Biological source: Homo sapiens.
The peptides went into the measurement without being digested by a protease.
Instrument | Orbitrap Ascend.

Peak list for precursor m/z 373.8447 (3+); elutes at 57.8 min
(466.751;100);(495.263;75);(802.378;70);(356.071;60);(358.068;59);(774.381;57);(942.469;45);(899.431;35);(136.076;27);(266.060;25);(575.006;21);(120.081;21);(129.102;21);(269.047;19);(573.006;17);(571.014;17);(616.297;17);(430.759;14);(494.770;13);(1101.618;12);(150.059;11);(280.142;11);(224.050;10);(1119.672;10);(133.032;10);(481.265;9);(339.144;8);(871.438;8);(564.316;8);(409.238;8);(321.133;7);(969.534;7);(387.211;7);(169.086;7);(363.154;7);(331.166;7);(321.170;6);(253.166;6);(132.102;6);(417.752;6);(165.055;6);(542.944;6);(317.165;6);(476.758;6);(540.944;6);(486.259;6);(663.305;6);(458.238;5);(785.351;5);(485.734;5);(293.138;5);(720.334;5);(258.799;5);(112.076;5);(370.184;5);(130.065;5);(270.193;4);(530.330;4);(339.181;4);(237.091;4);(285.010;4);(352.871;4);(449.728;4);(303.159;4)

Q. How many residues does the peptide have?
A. Its length is 9 residues.

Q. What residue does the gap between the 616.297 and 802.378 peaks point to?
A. The gap is 186.081, which matches tryptophan (W), residue mass 186.079.

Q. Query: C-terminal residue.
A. M (methionine).

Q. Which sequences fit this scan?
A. MRRDGWPAM
ID confidence: high

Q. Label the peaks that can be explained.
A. 150.06 is y1, 280.14 is b4++, 485.73 is b8++, 616.30 is b5, 774.38 is a6, 785.35 is b6-NH3, 802.38 is b6, 871.44 is a7, 899.43 is b7

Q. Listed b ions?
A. b4, b5, b6, b7 and b8.

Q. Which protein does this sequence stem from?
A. Probable ATP-dependent RNA helicase DDX5 (DDX5, P17844), residues 361 to 369 (not unique: other genes encoding it, 1).